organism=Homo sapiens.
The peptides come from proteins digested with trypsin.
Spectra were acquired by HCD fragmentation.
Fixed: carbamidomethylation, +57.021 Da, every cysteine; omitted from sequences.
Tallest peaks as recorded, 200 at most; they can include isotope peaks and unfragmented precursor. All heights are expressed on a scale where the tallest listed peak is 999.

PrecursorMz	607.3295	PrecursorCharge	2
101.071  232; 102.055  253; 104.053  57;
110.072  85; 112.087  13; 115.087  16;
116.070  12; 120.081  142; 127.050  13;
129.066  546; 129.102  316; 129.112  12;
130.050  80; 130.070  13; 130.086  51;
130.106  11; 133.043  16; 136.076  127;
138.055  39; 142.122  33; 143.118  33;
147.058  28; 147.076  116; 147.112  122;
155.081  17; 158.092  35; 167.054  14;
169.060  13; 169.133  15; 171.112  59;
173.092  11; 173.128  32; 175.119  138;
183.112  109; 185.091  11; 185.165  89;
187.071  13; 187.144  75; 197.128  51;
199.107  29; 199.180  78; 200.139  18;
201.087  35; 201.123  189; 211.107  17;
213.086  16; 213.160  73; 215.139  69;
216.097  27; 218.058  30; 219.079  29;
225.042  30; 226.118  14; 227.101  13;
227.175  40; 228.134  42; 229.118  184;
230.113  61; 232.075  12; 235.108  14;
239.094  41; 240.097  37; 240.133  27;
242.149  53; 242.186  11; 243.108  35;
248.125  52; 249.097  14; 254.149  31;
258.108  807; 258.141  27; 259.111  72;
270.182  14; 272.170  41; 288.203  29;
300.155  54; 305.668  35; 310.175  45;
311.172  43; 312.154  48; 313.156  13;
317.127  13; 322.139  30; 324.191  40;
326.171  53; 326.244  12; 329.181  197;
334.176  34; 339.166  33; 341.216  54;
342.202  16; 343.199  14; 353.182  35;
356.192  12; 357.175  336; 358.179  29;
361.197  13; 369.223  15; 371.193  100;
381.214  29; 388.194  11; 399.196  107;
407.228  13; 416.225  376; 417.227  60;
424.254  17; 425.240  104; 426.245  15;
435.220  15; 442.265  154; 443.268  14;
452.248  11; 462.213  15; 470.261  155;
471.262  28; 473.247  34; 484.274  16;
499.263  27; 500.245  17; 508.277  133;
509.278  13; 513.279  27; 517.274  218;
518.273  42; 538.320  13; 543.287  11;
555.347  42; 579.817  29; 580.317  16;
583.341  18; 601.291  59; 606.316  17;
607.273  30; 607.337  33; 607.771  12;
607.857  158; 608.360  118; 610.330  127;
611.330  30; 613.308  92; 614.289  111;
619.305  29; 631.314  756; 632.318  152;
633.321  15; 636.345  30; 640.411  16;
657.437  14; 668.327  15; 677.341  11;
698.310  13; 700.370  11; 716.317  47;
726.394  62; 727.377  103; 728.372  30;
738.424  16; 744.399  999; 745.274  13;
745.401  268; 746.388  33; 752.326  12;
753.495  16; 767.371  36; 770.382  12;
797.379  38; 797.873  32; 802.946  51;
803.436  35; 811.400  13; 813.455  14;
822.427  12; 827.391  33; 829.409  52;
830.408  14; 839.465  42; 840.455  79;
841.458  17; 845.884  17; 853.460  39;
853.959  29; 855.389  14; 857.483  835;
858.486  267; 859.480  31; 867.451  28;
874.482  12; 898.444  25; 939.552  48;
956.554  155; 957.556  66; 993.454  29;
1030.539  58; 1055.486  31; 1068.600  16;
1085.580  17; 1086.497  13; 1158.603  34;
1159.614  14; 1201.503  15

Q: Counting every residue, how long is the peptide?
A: Residues: 12.

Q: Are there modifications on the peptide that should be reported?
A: None to report.

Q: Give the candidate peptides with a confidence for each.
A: GAEVLLNTPGSR
Estimated probability: 99%

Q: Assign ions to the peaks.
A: 101.071 is a2, 102.055 is Imm-E, 112.087 is Imm-R-NH3, 129.066 is b2, 129.112 is Imm-R, 155.081 is int. PG, 158.092 is y1-NH3, 171.112 is int. TP-CO, 173.092 is int. AE-CO, 175.119 is y1, 185.165 is int. VL-CO, 199.107 is int. TP, 199.180 is int. LL-CO, 200.139 is int. LN-CO, 201.087 is int. AE, 201.123 is int. EV-CO, 211.107 is int. EV-H2O, 213.160 is int. VL, 216.097 is int. NT, 227.175 is int. LL, 228.134 is int. LN, 229.118 is int. EV, 230.113 is a3, 258.108 is b3, 259.111 is b3 13C, 300.155 is int. AEV, 324.191 is int. EVL-H2O, 326.244 is int. VLL, 329.181 is a4, 339.166 is b4-H2O, 341.216 is int. LLN, 342.202 is int. EVL, 357.175 is b4, 358.179 is b4 13C, 399.196 is y4-NH3, 416.225 is y4, 417.227 is y4 13C, 442.265 is a5, 443.268 is a5 13C, 452.248 is b5-H2O, 470.261 is b5, 471.262 is b5 13C, 499.263 is y5-H2O, 500.245 is y5-NH3, 517.274 is y5, 518.273 is y5 13C, 555.347 is a6, 583.341 is b6, 613.308 is y6-H2O, 614.289 is y6-NH3, 631.314 is y6, 632.318 is y6 13C, 633.321 is y6 13C2, 726.394 is y7-H2O, 727.377 is y7-NH3, 744.399 is y7, 745.401 is y7 13C, 839.465 is y8-H2O, 840.455 is y8-NH3, 841.458 is y8-NH3 13C, 857.483 is y8, 858.486 is y8 13C, 956.554 is y9, 957.556 is y9 13C

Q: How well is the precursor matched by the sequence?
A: The m/z calculates to 607.3304, so the error is -1.5 ppm.

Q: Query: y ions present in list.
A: y1, y4, y5, y6, y7, y8 and y9.